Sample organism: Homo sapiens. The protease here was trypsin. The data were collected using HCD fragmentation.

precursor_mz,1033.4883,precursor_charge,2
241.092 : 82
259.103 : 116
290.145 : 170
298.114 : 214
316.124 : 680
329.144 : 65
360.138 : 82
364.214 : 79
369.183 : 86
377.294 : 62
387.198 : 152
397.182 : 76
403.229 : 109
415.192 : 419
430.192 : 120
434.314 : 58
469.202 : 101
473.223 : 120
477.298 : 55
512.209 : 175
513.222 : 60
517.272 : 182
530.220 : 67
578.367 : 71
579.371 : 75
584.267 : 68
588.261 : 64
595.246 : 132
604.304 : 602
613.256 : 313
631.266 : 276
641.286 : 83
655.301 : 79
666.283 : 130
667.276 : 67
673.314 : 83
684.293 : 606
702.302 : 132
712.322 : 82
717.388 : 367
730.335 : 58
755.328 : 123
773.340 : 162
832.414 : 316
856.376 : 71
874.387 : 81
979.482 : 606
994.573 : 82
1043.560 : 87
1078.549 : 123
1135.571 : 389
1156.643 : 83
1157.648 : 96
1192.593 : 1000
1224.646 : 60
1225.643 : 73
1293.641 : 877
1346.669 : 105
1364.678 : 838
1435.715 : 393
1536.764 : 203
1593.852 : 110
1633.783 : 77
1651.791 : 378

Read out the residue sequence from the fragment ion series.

Precursor record: m/z 1033.4883 | charge 2+ | neutral mass 2064.962 Da.

Here is the y series, read from the C-terminus and starting from water plus a proton (19.018):
y2 290.145: +271.127 = possibly D + R (order not shown)
y3 403.229: +113.084 = L/I
y4 517.272: +114.043 = N
y5 604.304: +87.032 = S
y6 717.388: +113.084 = L/I
y7 832.414: +115.026 = D
y8 979.482: +147.068 = F
y9 1078.549: +99.067 = V
y10 1135.571: +57.022 = G
y11 1192.593: +57.022 = G
y12 1293.641: +101.048 = T
y13 1364.678: +71.037 = A
y14 1435.715: +71.037 = A
y15 1536.764: +101.049 = T
y16 1651.791: +115.027 = D
Interval from the last y ion to the full peptide (MH+): 414.18 = a stretch that the mass alone does not identify

For the b series, read from the N-terminus and start from a proton (1.007):
b 259.103: +258.096 = possibly E + E
b 316.124: +57.021 = G
b 415.192: +99.068 = V
b 530.220: +115.028 = D
b 631.266: +101.046 = T
b 702.302: +71.036 = A
b 773.340: +71.038 = A
b 874.387: +101.047 = T

From these steps alone: (258.096 Da)GVDTAATGGVFDLSNL(271.127 Da). L = Leu or Ile.

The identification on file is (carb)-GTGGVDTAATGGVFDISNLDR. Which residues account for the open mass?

258.096 = (carb)-GTG (calculated 258.096)
271.127 = DR (calculated 271.128)
Calculated mass 2064.971 Da; observed 2064.962 Da.

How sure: very high
Explained peaks: 1192.593 = y11, 1293.641 = y12, 1364.678 = y13, 316.124 = b4, 684.293 = b8-H2O, 979.482 = y8, 604.304 = y5, 415.192 = b5, 1435.715 = y14, 1135.571 = y10, 1651.791 = y16, 717.388 = y6, 832.414 = y7, 613.256 = b7-H2O, 631.266 = b7, 298.114 = b4-H2O, 1536.764 = y15, 517.272 = y4, 512.209 = b6-H2O, 290.145 = y2, 773.340 = b9, 387.198 = a5, 702.302 = b8, 1078.549 = y9, 755.328 = b9-H2O, 430.192 = int DISN, 259.103 = b3, 403.229 = y3, 1346.669 = y13-H2O, 241.092 = b3-H2O, 874.387 = b10, 1633.783 = y16-H2O, 397.182 = b5-H2O, 856.376 = b10-H2O, 530.220 = b6, 329.144 = int GGVD